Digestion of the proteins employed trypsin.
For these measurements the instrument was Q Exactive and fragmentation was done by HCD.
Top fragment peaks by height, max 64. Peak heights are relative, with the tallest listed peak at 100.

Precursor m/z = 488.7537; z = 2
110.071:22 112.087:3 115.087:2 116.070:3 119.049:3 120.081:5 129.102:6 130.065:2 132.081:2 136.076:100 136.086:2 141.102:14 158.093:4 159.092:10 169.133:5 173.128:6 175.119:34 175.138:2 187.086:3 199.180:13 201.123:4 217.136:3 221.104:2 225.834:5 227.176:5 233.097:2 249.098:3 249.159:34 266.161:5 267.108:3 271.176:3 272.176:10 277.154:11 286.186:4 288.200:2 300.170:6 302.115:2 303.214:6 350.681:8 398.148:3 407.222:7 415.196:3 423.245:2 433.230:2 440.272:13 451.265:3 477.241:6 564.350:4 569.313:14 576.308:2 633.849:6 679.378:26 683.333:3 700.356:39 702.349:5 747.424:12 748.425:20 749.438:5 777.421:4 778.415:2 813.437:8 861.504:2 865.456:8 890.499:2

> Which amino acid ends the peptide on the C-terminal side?
It is arginine (R).

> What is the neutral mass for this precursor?
The calculation (m/z − 1.00728) × 2 returns 975.493 Da.

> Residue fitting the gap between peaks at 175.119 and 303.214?
Observed difference: 128.095. Matching residue: lysine (K). Residue mass: 128.095.

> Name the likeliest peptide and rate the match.
  YLMEHKR (prob. 99%)

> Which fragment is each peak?
m/z 136.076: Imm-Y
m/z 700.356: y5
m/z 249.159: a2
m/z 175.119: y1
m/z 110.071: Imm-H
m/z 569.313: y4
m/z 440.272: y3
m/z 277.154: b2
m/z 813.437: y6
m/z 350.681: y5(2+)
m/z 407.222: y6(2+)
m/z 303.214: y2
m/z 266.161: internal HK
m/z 158.093: y1-NH3
m/z 286.186: y2-NH3
m/z 249.098: internal EH-H2O
m/z 267.108: internal EH
m/z 398.148: internal MEH
m/z 112.087: Imm-R-NH3
m/z 683.333: y5-NH3
m/z 423.245: y3-NH3